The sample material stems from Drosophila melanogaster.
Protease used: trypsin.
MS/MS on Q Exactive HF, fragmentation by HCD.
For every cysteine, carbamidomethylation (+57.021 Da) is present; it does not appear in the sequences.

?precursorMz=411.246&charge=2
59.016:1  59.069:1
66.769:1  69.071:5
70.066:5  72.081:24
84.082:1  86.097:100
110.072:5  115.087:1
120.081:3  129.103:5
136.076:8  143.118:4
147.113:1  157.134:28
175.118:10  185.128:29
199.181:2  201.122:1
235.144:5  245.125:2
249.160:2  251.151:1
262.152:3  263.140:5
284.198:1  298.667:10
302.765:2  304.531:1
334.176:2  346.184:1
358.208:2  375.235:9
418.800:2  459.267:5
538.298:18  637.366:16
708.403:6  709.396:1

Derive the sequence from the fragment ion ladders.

With m/z 411.246 and charge 2+, the precursor has a neutral mass of 820.477 Da.

Reading from the C-terminal end, the y series starts at water plus a proton (19.018):
y1 175.118: +156.100 = R
y2 262.152: +87.034 = S
y3 375.235: +113.083 = L/I
y4 538.298: +163.063 = Y
y5 637.366: +99.068 = V
y6 708.403: +71.037 = A
Difference between MH+ and the last y ion: 113.08 = L/I

b series read N-terminus first; origin at a proton (1.007):
b2 185.128: +184.121 = a gap that may be A + L/I (this step gives no order)
b3 284.198: +99.070 = V

IAVYLSR is the matched peptide, and its calculated mass is 820.481 Da. Telling L from I takes more than these masses.

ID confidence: almost certain
Identified fragments: 72.081 imm. V; 86.097 imm. L/I; 136.076 imm. Y; 157.134 a2; 175.118 y1; 185.128 b2; 201.122 int LS; 235.144 int VY-CO; 245.125 y2-NH3; 262.152 y2; 263.140 int VY; 284.198 b3; 334.176 int AVY; 358.208 y3-NH3; 375.235 y3; 538.298 y4; 637.366 y5; 708.403 y6